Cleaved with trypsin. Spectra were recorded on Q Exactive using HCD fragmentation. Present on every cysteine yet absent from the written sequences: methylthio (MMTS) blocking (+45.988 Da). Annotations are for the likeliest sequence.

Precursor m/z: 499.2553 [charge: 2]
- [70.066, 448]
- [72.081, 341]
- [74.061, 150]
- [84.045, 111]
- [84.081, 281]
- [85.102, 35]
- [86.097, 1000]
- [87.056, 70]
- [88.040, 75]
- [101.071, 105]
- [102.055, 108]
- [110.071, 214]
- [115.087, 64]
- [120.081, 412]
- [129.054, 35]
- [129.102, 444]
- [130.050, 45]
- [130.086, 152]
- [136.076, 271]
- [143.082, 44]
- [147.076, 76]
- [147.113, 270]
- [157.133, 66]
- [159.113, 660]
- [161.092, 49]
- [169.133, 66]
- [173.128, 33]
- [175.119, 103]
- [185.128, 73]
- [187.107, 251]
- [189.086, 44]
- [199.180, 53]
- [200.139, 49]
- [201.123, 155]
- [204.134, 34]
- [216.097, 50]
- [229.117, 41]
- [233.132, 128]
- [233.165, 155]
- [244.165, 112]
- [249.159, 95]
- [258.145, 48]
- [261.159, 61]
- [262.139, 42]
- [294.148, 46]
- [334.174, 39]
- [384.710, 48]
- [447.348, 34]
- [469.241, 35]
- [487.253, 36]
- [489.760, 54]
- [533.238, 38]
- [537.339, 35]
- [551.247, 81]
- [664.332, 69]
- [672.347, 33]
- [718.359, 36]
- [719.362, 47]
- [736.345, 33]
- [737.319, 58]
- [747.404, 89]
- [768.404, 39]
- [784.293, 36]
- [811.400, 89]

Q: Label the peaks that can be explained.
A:
- 147.113: y1 +K
- 294.148: y2 +M(ox)
- 551.247: y4 +EQ
- 664.332: y5 +L
- 811.400: y6 +F
- 187.107: b2 +SV
- 334.174: b3 +F
- 129.102: y1-H2O
- 130.086: y1-NH3
- 487.253: y4-CH4SO
- 533.238: y4-H2O
- 747.404: y6-CH4SO
- 159.113: a2
- 233.165: int(FL-CO)
- 261.159: int(FL)
- 72.081: Imm-V
- 84.045: Imm-E-H2O
- 84.081: Imm-K-NH3
- 86.097: Imm-L/I
- 101.071: Imm-Q
- 102.055: Imm-E
- 120.081: Imm-F

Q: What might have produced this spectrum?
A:
  SVFLEQM(ox)K, 0.99

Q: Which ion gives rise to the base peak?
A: Identity of m/z 86.097: Imm-L/I - the immonium ion of leucine or isoleucine.